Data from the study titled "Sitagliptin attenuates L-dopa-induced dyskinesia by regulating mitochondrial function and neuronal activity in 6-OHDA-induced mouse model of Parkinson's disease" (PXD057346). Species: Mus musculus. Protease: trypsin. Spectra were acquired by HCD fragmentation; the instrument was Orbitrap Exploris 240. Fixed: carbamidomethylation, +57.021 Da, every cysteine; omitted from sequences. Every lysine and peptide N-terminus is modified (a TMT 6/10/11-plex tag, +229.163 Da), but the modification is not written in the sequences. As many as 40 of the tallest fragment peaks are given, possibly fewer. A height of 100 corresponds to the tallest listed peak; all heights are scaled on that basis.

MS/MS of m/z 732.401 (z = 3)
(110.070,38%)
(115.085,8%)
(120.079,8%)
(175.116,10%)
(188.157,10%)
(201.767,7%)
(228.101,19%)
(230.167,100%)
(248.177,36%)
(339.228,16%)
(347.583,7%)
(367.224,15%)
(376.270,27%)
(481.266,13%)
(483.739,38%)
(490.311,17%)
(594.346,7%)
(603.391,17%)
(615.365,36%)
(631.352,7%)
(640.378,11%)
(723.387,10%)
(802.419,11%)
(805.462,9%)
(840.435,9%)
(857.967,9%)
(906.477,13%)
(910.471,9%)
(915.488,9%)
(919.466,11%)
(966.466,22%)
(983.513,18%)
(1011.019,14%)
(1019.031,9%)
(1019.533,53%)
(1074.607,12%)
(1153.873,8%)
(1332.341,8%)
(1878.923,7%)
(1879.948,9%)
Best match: HNLEQDLVREELNK (99%)
Mods: only the fixed ones; Formula: C89[13C]8H161N25[15N]2O30; Calculated monoisotopic mass: 2194.2112 Da; Share of listed intensity explained: 56%; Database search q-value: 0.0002; Protein's organism: Mus musculus
Interpreted peaks: whole tag 230.167; b6++ 483.739; Imm-H 110.070; y8++ 615.365; y1 376.270; b6 966.466; y3 603.391; y2 490.311; a1 339.228; b1 367.224; y13-NH3++ 906.477; b2 481.266; b4 723.387; y12++ 857.967; b13++ 910.471; b3 594.346